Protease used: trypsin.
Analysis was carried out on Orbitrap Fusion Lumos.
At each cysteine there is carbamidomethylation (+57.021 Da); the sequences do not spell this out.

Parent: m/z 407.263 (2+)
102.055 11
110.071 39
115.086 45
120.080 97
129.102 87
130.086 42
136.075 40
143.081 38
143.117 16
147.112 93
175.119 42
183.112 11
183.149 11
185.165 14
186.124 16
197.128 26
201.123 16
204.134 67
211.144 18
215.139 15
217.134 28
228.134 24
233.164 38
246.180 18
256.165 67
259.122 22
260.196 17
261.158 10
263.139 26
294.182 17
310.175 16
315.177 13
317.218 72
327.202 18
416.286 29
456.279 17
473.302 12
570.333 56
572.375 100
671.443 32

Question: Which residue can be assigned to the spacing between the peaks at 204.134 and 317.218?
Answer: Observed 113.084, residue mass 113.084, matched to leucine or isoleucine (L/I).

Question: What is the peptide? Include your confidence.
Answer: AAVGVVIGK
Certainty: confident
Other candidates: none

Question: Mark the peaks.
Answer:
572.38,y6
147.11,y1
129.10,y1-H2O
317.22,y3
204.13,y2
256.17,internal-VGV
115.09,a2
130.09,y1-NH3
143.08,b2
671.44,y7
416.29,y4
228.13,internal-AVG
327.20,internal-AVGV
186.12,y2-H2O

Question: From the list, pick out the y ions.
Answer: y1, y2, y3, y4, y6 and y7.

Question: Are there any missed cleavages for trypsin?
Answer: No missed cleavages.

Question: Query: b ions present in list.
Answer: b2.